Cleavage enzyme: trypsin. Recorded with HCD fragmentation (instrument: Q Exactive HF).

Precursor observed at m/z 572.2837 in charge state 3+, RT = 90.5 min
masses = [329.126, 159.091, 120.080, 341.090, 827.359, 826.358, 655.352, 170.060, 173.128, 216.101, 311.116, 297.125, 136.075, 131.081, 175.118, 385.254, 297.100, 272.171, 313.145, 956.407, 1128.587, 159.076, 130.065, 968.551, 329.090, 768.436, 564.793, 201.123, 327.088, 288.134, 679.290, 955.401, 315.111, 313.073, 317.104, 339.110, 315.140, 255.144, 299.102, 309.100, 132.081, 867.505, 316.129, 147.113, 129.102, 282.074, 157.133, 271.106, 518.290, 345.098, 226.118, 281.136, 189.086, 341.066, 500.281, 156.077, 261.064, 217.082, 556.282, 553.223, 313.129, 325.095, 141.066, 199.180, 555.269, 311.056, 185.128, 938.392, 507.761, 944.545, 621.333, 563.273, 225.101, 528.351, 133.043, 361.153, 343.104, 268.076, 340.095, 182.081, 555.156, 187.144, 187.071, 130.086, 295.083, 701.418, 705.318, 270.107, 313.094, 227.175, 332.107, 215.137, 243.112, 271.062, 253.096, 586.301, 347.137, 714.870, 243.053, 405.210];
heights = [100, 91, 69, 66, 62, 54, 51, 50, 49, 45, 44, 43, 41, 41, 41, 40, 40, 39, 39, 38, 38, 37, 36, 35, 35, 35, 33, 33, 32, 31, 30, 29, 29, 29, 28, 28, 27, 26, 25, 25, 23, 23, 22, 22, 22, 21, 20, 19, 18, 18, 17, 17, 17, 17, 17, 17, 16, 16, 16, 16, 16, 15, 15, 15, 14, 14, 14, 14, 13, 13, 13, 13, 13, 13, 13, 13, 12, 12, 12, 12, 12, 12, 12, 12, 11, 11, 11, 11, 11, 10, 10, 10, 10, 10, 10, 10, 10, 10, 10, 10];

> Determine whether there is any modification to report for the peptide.
Modified: yes (carbamidomethylation on C7).

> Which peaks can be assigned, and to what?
{"y1 +R": 175.118, "y3 +TE": 405.210, "y4 +L": 518.290, "y5 +H": 655.352, "y6 +L": 768.436, "y7 +V": 867.505, "y8 +T": 968.551, "y9 +C(cam)": 1128.587, "y9²⁺": 564.793, "y10²⁺ +L": 621.333, "b2 +AS": 159.076, "y4-H2O": 500.281, "y9-NH3²⁺": 556.282, "b2-H2O": 141.066, "b3-H2O": 270.107, "a2": 131.081, "immonium C(cam)": 133.043}

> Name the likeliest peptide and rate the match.
ASEDALC(cam)TVLHLTER
Probability: 0.99

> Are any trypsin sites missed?
Missed cleavages: none.